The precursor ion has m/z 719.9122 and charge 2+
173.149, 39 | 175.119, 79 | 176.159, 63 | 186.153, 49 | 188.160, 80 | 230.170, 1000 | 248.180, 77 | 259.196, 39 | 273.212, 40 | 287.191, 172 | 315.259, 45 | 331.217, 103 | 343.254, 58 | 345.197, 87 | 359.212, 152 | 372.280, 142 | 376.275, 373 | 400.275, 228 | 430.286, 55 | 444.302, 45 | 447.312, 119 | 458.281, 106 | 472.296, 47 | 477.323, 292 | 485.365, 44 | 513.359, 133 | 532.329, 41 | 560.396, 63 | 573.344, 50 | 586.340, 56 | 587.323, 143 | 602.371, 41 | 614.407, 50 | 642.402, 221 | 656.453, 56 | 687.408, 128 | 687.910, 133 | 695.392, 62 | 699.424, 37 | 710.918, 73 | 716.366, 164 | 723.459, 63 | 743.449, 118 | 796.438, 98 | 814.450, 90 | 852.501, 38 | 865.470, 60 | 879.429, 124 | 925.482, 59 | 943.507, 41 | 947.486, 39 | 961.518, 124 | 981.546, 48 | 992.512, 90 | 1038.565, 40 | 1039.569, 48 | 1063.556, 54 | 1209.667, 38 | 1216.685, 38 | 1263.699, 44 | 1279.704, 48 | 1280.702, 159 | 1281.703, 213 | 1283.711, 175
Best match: [TMT6plex]-EVEEYLAK[TMT6plex]
Posterior probability: 99%
Other possibilities: -
Monoisotopic mass: 1437.8121 Da; Precursor mass error: -1.6 ppm; Explained intensity: 39%; Bonds covered: 7 of 7; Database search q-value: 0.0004; Precursor neutral mass: 1437.810 Da; Residues the ladder does not order: none
Identified fragments:
173.149, 39 ? | 175.119, 79 ? | 176.159, 63 ? | 186.153, 49 ? | 188.160, 80 ? | 230.170, 1000 cleaved tag | 248.180, 77 ? | 259.196, 39 ? | 273.212, 40 ? | 287.191, 172 ? | 315.259, 45 ? | 331.217, 103 a1 | 343.254, 58 ? | 345.197, 87 ? | 359.212, 152 b1 | 372.280, 142 ? | 376.275, 373 y1 | 400.275, 228 ? | 430.286, 55 a2 | 444.302, 45 ? | 447.312, 119 y2 | 458.281, 106 b2 | 472.296, 47 ? | 477.323, 292 ? | 485.365, 44 ? | 513.359, 133 ? | 532.329, 41 ? | 560.396, 63 y3 | 573.344, 50 ? | 586.340, 56 ? | 587.323, 143 b3 | 602.371, 41 ? | 614.407, 50 ? | 642.402, 221 ? | 656.453, 56 ? | 687.408, 128 ? | 687.910, 133 ? | 695.392, 62 ? | 699.424, 37 ? | 710.918, 73 ? | 716.366, 164 b4 | 723.459, 63 y4 | 743.449, 118 ? | 796.438, 98 ? | 814.450, 90 ? | 852.501, 38 y5 | 865.470, 60 ? | 879.429, 124 b5 | 925.482, 59 ? | 943.507, 41 ? | 947.486, 39 ? | 961.518, 124 ? | 981.546, 48 y6 | 992.512, 90 b6 | 1038.565, 40 ? | 1039.569, 48 ? | 1063.556, 54 b7 | 1209.667, 38 ? | 1216.685, 38 ? | 1263.699, 44 ? | 1279.704, 48 ? | 1280.702, 159 ? | 1281.703, 213 ? | 1283.711, 175 ?

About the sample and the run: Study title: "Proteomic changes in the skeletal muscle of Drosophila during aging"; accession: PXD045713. The material is from Drosophila melanogaster. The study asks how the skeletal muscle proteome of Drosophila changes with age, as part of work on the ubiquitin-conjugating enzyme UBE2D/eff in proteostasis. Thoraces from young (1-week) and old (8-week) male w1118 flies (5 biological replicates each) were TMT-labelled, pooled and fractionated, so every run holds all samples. Conditions of this sample: run type: fraction series; strain: w1118; material: thorax (skeletal muscle), male; mixed conditions: age 1 week and 8 weeks; fraction: 8. Digestion was done with trypsin. Instrument and fragmentation method: Orbitrap Fusion, HCD.